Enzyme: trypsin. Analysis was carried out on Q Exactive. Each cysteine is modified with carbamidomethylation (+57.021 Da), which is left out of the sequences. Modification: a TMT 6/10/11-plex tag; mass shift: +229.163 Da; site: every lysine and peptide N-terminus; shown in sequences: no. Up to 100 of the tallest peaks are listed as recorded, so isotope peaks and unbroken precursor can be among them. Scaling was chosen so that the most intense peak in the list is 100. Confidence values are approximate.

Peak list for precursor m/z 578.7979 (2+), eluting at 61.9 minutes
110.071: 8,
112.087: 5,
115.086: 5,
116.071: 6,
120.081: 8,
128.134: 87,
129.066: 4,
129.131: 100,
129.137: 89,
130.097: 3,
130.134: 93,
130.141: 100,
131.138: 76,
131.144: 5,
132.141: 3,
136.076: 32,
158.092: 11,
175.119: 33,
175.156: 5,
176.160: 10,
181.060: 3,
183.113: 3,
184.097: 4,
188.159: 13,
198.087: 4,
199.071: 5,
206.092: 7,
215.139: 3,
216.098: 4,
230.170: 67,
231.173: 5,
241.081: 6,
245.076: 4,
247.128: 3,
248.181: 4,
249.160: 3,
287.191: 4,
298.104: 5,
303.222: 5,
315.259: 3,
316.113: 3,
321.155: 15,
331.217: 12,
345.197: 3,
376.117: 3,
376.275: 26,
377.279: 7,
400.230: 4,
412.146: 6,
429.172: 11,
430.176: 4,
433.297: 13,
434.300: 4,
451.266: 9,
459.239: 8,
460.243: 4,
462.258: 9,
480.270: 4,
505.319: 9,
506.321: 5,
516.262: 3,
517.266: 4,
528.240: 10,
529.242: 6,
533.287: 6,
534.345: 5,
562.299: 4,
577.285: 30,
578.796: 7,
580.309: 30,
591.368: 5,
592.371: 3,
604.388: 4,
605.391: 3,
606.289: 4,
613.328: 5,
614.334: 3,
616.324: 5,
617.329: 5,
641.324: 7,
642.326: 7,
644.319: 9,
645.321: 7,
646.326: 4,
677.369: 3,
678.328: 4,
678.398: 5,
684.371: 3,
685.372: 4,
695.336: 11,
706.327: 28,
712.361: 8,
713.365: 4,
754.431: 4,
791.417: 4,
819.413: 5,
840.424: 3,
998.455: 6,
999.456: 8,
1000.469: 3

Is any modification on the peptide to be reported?
Yes; deamidation on N3.

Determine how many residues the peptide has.
The peptide is 7 residues long.

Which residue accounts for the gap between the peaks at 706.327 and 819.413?
That is a gap of 113.086, so it matches leucine or isoleucine (L/I) (residue mass 113.084).

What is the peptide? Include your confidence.
TMN(+0.98)EIYR, 0.95

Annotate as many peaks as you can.
129.13 [reporter ion] | 130.14 [reporter ion] | 130.13 [reporter ion] | 129.14 [reporter ion] | 128.13 [reporter ion] | 131.14 [reporter ion] | 230.17 [intact tag] | 175.12 [y(1)+] | 136.08 [Imm-Y] | 706.33 [b(4)+] | 321.16 [y(2)-NH3+] | 331.22 [b(1)+] | 158.09 [y(1)-NH3+] | 695.34 [y(5)+] | 462.26 [b(2)+] | 451.27 [y(3)+] | 578.80 [p++] | 231.17 [intact tag isotope] | 112.09 [Imm-R-NH3] | 303.22 [a(1)+] | 131.14 [reporter ion] | 819.41 [b(5)+] | 562.30 [y(4)-H2O+] | 791.42 [a(5)+] | 678.33 [a(4)+] | 132.14 [reporter ion isotope] | 376.12 [int. MN(+0.98)E]

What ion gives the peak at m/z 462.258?
m/z 462.258 = b(2)+; the first 2 residues (TM), charge 1+.

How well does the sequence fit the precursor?
By calculation the m/z is 578.7971, which means an error of +1.3 ppm.